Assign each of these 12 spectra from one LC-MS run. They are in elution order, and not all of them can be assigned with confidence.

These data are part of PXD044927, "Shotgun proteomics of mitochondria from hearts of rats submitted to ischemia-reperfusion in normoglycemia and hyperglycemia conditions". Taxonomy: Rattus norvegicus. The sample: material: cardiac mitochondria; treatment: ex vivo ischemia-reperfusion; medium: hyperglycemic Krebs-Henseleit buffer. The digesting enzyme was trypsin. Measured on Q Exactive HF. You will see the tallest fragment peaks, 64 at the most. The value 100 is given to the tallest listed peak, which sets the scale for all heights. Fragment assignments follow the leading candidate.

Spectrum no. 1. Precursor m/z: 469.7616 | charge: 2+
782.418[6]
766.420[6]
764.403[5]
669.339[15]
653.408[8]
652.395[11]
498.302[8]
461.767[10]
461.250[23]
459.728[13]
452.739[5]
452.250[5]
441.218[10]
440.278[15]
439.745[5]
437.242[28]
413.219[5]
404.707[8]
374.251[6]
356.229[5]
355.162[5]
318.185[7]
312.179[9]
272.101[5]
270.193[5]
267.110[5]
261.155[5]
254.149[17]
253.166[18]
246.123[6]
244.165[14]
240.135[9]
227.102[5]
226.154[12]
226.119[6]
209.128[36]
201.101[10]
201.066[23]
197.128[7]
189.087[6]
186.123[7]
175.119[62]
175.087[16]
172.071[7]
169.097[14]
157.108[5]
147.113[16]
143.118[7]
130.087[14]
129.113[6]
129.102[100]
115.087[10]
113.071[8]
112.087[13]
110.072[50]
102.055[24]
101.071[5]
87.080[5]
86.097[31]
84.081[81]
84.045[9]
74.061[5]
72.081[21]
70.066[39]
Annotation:
m/z 72.08: V immonium
m/z 84.05: E-H2O immonium
m/z 86.10: L/I immonium
m/z 102.06: E immonium
m/z 110.07: H immonium
m/z 112.09: R-NH3 immonium
m/z 129.11: R immonium
m/z 157.11: y1-H2O
m/z 175.12: y1
m/z 253.17: b2-NH3
m/z 270.19: b2
m/z 318.19: b5²⁺
m/z 404.71: y6-NH3²⁺
m/z 413.22: y6²⁺
m/z 441.22: y3
m/z 461.25: parent-NH3²⁺
m/z 498.30: b4
m/z 669.34: y5
m/z 764.40: b6
Proposed peptide: LRVEHER
Estimated confidence: low, 60%
Other possibilities: another sequence or form [low, 40%]

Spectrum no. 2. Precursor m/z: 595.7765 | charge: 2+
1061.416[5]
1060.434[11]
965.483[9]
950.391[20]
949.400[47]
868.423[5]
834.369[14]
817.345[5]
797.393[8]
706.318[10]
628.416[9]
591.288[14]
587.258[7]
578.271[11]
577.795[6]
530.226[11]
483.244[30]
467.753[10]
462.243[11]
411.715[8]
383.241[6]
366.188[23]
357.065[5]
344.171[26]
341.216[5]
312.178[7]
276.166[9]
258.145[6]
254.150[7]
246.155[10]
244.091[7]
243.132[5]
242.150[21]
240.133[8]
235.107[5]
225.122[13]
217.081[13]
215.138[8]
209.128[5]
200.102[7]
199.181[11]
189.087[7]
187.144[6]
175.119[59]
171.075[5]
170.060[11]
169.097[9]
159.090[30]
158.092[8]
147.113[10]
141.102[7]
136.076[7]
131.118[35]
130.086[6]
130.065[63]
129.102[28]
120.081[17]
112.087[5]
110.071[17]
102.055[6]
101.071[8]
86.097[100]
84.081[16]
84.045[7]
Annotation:
m/z 84.05: E-H2O immonium
m/z 86.10: L/I immonium
m/z 101.07: Q immonium
m/z 102.06: E immonium
m/z 112.09: R-NH3 immonium
m/z 158.09: y1-NH3
m/z 159.09: W immonium
m/z 175.12: y1
m/z 225.12: b2-NH3
m/z 242.15: b2
m/z 244.09: internal QD
m/z 276.17: y2
m/z 462.24: y3
m/z 530.23: y8-H2O²⁺
m/z 587.26: parent-NH3²⁺
m/z 591.29: y4
m/z 706.32: y5
m/z 817.35: y6-NH3
m/z 834.37: y6
m/z 949.40: y7
m/z 1060.43: y8-NH3
Proposed peptide: LQDQDEWTR
Estimated confidence: very high, 99%
Other possibilities: none close

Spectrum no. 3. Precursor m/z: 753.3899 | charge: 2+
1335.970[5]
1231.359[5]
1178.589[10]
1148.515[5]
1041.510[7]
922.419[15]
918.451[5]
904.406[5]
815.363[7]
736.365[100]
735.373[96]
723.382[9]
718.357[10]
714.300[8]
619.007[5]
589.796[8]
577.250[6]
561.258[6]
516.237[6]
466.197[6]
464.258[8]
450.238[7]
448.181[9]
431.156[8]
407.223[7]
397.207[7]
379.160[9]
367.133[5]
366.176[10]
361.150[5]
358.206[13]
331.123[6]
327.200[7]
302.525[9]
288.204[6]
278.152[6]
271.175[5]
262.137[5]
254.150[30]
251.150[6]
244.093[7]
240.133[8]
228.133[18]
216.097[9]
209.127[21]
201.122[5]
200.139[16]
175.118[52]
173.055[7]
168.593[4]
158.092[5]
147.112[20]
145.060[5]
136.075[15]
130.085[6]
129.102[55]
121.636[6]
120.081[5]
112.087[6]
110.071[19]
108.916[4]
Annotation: none made
Proposed peptide: no confident match

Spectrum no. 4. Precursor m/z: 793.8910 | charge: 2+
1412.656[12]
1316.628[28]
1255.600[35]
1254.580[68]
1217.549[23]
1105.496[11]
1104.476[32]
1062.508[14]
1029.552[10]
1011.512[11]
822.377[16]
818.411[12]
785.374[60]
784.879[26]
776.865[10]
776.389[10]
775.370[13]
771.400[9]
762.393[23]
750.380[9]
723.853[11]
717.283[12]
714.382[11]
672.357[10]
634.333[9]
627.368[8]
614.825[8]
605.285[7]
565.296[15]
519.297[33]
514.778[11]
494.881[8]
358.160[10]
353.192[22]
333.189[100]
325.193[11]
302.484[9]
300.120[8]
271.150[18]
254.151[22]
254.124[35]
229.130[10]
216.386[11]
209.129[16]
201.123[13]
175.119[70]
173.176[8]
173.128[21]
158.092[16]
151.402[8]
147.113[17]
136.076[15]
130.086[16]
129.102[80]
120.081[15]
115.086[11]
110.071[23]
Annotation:
m/z 158.09: y1-NH3
m/z 175.12: y1
m/z 229.13: y2-NH3
m/z 254.12: b2-NH3
m/z 271.15: b2
m/z 333.19: y3
m/z 353.19: b3-NH3
m/z 784.88: parent-H2O²⁺
m/z 785.37: parent-NH3²⁺
m/z 1104.48: y10
m/z 1217.55: y11
m/z 1254.58: b11
m/z 1316.63: y12
m/z 1412.66: b13
Proposed peptide: NRVIGSGC[Nethylmaleimide]NLDSAR
Estimated confidence: high, 90%
Other possibilities: none close
Another precursor seems to contribute: IEDVTPIPSDSTRR (2+, m/z 793.41): b3 358.16, y4 519.30, y7 818.41, b12 1255.60

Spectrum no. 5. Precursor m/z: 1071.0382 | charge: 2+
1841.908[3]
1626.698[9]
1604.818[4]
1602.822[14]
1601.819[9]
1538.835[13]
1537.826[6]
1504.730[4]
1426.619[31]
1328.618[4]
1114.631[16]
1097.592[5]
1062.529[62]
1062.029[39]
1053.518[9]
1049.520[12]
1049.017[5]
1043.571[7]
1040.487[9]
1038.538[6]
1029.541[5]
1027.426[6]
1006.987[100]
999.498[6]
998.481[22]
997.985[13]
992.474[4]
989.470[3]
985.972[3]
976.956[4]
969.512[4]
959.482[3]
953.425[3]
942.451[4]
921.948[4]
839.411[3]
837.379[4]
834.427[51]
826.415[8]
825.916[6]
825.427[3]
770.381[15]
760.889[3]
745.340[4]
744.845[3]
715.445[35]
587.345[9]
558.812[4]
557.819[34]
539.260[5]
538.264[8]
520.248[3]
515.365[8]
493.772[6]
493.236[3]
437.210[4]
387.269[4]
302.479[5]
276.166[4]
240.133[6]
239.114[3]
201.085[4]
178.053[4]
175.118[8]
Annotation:
m/z 201.09: internal AE
m/z 240.13: b3-H2O
m/z 515.37: y4
m/z 557.82: y10²⁺
m/z 715.45: y6
m/z 760.89: y14²⁺
m/z 825.43: y15-H2O²⁺
m/z 825.92: y15-NH3²⁺
m/z 826.42: y15-NH3²⁺ iso1
m/z 834.43: y15²⁺
m/z 989.47: b19-NH3²⁺
m/z 997.99: b19²⁺
m/z 998.48: b19²⁺ iso1
m/z 1027.43: b10
m/z 1062.03: parent-H2O²⁺
m/z 1062.53: parent-H2O²⁺ iso1
m/z 1114.63: y10
m/z 1426.62: b14
m/z 1626.70: b16
Proposed peptide: GTVTDFSGFDGRADAEVLRK
Estimated confidence: high, 90%
Other possibilities: none close

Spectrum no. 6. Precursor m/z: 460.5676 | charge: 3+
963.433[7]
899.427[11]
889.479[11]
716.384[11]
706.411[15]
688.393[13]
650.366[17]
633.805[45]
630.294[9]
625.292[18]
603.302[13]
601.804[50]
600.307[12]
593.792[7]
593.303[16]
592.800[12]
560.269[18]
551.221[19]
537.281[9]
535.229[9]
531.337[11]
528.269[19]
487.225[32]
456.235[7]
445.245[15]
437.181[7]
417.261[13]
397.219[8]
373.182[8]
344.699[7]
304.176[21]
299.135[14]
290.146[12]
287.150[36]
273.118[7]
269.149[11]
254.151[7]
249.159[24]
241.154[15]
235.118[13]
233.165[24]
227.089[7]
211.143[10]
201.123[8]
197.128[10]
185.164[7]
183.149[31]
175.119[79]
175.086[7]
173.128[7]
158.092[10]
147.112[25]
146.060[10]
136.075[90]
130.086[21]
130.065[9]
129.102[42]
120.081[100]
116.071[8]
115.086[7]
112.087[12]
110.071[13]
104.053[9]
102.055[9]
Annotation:
m/z 102.06: E immonium
m/z 104.05: M immonium
m/z 112.09: R-NH3 immonium
m/z 120.08: F immonium
m/z 158.09: y1-NH3
m/z 175.12: y1
m/z 233.17: a2
m/z 287.15: y4²⁺
m/z 487.23: y8-H2O²⁺
m/z 560.27: y9²⁺
m/z 625.29: y10-NH3²⁺
m/z 630.29: y5
m/z 633.81: y10²⁺
Proposed peptide: IFKEMTGGC[Nethylmaleimide]LR
Estimated confidence: low, 40%
Other possibilities: another sequence or form [low, 60%]

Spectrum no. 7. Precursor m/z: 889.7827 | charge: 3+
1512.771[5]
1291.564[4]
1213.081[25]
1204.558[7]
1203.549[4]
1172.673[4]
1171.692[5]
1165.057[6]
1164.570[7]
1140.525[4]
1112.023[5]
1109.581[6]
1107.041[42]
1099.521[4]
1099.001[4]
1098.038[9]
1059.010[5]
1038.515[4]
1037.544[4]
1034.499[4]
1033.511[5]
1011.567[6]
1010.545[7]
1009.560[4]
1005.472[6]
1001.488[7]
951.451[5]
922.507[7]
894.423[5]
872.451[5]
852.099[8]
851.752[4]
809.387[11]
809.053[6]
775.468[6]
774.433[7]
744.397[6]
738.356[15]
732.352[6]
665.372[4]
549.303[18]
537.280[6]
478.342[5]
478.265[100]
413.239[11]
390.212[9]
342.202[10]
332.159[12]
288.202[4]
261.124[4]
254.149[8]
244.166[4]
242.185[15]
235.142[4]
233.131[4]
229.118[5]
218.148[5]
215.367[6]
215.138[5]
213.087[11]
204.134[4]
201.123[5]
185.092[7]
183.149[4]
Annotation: none made
Proposed peptide: unassigned

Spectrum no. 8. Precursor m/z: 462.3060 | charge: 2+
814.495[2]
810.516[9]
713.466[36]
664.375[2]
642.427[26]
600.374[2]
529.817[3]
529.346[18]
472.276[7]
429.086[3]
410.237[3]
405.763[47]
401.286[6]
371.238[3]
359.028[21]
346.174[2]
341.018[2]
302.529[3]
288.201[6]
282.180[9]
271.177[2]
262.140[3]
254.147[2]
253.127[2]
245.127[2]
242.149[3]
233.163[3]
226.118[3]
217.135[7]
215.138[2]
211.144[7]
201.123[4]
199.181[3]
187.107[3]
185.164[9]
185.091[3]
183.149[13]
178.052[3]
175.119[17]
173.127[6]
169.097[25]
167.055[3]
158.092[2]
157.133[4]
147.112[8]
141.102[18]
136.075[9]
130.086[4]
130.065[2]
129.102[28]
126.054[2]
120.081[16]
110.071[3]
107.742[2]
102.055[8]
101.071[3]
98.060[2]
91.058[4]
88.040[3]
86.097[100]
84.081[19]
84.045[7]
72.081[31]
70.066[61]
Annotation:
m/z 70.07: P immonium
m/z 84.05: Q-NH3 immonium
m/z 86.10: L/I immonium
m/z 101.07: Q immonium
m/z 141.10: internal PA-CO
m/z 158.09: y1-NH3
m/z 169.10: internal PA
m/z 175.12: y1
m/z 183.15: a2
m/z 211.14: b2
m/z 242.15: internal LQ
m/z 271.18: y2-NH3
m/z 282.18: b3
m/z 288.20: y2
m/z 401.29: y3
m/z 405.76: y7²⁺
m/z 410.24: internal PALQ
m/z 529.35: y4
m/z 642.43: y5
m/z 713.47: y6
m/z 810.52: y7
Proposed peptide: LPALQILR
Estimated confidence: very high, 99%
Other possibilities: none close

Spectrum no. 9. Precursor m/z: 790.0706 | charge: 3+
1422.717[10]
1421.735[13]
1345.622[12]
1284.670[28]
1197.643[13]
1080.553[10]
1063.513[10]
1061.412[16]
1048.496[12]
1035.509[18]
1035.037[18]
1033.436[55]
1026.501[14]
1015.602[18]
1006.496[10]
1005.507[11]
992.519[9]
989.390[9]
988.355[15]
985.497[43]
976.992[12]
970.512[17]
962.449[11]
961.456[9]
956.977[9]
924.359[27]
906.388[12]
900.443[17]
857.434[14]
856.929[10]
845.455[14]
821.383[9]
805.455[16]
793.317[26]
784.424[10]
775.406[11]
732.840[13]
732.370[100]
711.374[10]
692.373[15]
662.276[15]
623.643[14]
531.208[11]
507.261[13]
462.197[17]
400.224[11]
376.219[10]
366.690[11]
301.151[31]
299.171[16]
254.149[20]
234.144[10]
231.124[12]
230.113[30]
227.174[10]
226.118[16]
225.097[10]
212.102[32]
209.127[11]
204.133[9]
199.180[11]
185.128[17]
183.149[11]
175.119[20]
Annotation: none made
Proposed peptide: unassigned

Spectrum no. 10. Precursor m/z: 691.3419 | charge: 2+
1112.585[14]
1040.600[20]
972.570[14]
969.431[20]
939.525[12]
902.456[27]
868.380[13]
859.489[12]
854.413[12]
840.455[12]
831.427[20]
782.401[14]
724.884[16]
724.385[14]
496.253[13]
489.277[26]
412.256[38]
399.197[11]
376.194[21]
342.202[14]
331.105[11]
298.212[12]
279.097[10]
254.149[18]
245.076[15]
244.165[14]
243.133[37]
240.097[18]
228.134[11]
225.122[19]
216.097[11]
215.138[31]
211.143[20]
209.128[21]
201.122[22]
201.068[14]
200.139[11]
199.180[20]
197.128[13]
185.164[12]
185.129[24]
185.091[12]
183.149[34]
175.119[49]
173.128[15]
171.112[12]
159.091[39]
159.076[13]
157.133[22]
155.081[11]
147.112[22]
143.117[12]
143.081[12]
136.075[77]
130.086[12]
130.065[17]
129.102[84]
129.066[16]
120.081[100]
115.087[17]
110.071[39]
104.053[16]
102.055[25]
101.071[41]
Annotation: none made
Proposed peptide: no peptide assigned

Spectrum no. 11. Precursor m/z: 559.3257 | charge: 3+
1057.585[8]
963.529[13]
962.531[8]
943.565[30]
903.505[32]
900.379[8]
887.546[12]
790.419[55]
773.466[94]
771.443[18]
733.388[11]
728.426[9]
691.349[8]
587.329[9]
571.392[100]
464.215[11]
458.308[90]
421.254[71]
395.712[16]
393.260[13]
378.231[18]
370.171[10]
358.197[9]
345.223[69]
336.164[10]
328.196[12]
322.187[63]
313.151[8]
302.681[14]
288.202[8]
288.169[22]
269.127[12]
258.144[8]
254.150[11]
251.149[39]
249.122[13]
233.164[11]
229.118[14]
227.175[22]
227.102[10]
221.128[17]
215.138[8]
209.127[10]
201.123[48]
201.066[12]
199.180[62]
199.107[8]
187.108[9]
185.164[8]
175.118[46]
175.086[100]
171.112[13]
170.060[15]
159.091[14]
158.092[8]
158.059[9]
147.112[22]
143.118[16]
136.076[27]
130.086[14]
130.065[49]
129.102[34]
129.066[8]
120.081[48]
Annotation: none made
Proposed peptide: not identified

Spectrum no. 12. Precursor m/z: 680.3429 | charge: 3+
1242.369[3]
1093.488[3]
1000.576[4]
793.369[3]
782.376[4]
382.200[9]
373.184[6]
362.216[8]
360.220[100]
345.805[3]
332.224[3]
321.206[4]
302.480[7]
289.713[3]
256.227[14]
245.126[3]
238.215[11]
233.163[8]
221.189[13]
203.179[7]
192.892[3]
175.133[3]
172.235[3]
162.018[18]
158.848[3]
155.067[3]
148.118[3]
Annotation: none made
Proposed peptide: no peptide assigned